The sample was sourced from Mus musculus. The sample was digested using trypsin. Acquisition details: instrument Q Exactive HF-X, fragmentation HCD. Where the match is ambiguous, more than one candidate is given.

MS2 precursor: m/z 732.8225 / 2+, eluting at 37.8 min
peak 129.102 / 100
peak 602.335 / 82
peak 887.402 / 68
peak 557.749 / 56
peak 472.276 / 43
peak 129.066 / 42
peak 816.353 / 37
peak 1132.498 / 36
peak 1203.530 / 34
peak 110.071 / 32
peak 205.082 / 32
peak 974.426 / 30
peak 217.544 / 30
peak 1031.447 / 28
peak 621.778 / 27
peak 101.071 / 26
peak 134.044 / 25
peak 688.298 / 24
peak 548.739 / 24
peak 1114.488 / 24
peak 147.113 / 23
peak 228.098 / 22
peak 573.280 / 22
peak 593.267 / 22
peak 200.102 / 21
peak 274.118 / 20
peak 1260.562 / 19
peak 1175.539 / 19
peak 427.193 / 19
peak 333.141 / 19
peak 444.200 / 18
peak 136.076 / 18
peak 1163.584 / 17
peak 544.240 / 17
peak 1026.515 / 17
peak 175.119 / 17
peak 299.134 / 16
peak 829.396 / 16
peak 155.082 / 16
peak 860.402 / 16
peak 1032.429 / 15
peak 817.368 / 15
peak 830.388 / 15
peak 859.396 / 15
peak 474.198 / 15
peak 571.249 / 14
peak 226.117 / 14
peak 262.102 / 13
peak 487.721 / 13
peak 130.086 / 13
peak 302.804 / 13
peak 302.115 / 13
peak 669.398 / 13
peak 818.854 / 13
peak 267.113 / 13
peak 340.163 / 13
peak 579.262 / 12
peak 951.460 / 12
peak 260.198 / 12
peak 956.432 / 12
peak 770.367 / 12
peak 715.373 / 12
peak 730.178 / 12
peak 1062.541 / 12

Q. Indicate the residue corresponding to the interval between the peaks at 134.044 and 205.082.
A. Gap: 71.038 | Match: alanine (A) | Residue mass: 71.037

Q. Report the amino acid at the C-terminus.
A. D = aspartate.

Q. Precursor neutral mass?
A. 1463.630 Da, i.e. (m/z − 1.00728) × 2.

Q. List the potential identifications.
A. RGPFDDQASGTAGAD
P(correct): 0.99

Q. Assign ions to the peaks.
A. imm(Q) (101.07); y1 (134.04); AGA internal (200.10); y2 (205.08); y3 (262.10); y4 (333.14); b8^2 (444.20); b9^2 (487.72); b11-H2O^2 (557.75); b5 (573.28); b12-H2O^2 (593.27); b13-H2O^2 (621.78); b6 (688.30); b7 (816.35); b8 (887.40); b9-H2O (956.43); b9 (974.43); b10 (1031.45); b11-H2O (1114.49); b11 (1132.50); a12 (1175.54); b12 (1203.53); b13 (1260.56)